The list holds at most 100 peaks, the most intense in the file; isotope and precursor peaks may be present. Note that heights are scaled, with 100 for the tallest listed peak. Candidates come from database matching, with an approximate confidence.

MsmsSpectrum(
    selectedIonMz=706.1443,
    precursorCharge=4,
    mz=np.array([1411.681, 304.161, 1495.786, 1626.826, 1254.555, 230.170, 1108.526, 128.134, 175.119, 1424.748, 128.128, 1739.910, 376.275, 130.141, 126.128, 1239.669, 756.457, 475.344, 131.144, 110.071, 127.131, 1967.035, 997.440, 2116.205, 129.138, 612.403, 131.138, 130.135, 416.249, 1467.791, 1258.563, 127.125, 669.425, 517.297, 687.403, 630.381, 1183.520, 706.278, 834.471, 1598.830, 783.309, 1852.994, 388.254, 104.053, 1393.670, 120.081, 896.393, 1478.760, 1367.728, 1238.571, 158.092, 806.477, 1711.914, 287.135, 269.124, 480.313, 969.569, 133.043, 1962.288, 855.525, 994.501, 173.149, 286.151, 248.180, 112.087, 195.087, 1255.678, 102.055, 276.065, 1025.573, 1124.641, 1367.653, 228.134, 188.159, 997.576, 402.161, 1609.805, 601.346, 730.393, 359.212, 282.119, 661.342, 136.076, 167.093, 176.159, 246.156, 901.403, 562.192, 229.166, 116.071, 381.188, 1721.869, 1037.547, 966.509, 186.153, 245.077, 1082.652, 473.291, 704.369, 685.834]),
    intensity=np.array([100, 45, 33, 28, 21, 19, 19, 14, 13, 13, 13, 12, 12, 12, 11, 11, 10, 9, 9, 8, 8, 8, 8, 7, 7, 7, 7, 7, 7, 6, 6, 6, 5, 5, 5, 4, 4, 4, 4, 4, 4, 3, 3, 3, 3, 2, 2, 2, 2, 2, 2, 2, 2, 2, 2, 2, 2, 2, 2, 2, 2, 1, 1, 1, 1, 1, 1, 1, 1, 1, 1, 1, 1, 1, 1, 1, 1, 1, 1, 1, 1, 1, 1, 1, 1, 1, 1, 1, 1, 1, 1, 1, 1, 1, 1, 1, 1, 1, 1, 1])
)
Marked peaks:
376.275	y1
475.344	y2
612.403	y3
669.425	y4
756.457	y5
855.525	y6
969.569	y7
1082.652	y8
359.212	b1
1025.573	b6
1124.641	b7
1239.669	b8
1367.728	b9
1424.748	b10
1495.786	b11
1626.826	b12
1739.910	b13
1852.994	b14
1967.035	b15
704.369	b10-NH3++
1478.760	b11-NH3
1609.805	b12-NH3
997.576	a6
1467.791	a11
1598.830	a12
1711.914	a13
282.119	int SGH
381.188	int VSGH
102.055	Imm-E
104.053	Imm-M
110.071	Imm-H
112.087	Imm-R-NH3
136.076	Imm-Y
230.170	whole tag
126.128	tag reporter
127.125	tag reporter
127.131	tag reporter
128.128	tag reporter
128.134	tag reporter
129.138	tag reporter
130.135	tag reporter
130.141	tag reporter
131.138	tag reporter
131.144	tag reporter
First choice: [+229.1629]-EYRPHLVDQGAMLLNVSGHVK[+229.1629]
Match probability: 99%
Theoretical neutral mass: 2820.5474 Da
Share of listed intensity explained: 50%
Bond coverage: 16 of 20
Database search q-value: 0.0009

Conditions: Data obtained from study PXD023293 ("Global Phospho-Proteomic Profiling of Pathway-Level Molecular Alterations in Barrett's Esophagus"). Derived from Homo sapiens. Sample details: material: esophageal biopsy; multiplexed: Barrett's esophagus, paired adjacent normal and non-Barrett's control biopsies. The proteins were cleaved with trypsin. The peptides were measured on Q Exactive HF-X. Fragments with a clear isotope pattern were recalculated as singly charged ions.